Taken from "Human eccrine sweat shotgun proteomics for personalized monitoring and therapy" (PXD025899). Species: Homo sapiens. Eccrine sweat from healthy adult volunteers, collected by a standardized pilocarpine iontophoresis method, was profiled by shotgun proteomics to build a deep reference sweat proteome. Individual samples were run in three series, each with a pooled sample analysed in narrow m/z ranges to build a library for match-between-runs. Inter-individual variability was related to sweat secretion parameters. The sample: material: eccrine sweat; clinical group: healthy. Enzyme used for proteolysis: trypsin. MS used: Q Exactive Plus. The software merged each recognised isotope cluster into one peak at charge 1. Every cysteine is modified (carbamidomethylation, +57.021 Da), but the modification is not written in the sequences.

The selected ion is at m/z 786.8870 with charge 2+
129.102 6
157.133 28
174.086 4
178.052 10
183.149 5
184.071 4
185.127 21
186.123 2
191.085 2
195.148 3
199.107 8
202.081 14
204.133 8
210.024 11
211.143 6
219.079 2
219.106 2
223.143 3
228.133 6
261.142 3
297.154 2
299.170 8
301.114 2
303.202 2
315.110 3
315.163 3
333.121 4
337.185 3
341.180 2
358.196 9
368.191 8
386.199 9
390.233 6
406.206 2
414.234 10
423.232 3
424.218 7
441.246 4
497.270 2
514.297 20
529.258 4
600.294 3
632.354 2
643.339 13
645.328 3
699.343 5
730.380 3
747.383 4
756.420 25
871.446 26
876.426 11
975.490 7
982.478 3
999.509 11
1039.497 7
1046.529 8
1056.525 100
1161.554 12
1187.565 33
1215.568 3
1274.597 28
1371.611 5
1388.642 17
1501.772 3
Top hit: ALNSMGQDLERPLE
Confidence in the match: 99%
Modifications: none
Elemental formula: C65H109N19O24S
Precursor mass error: -1.2 ppm
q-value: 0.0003
Source protein: Desmoglein-1 (DSG1, Q02413)
Species: Homo sapiens
Residues whose order the peaks leave open: A1-L2, L13-E14
Annotation: y9 = 1056.525, y10 = 1187.565, a2 = 157.133, y11 = 1274.597, y7 = 871.446, y6 = 756.420, b2 = 185.127, y4 = 514.297, y12 = 1388.642, int NS = 202.081, y5 = 643.339, y8 = 999.509, y3 = 358.196, b4 = 386.199, b4-H2O = 368.191, b3 = 299.170, y9-NH3 = 1039.497, int PL = 211.143, int LN = 228.133, y12-NH3 = 1371.611, int PL-CO = 183.149, int NS-H2O = 184.071, int NSM = 333.121, int NS-CO = 174.086, b11 = 1215.568, int NSM-H2O = 315.110, y8-NH3 = 982.478, y2 = 261.142, int LNS = 315.163, int GQD = 301.114, y4-NH3 = 497.270, int SM-CO = 191.085, int SM = 219.079, int LNS-H2O = 297.154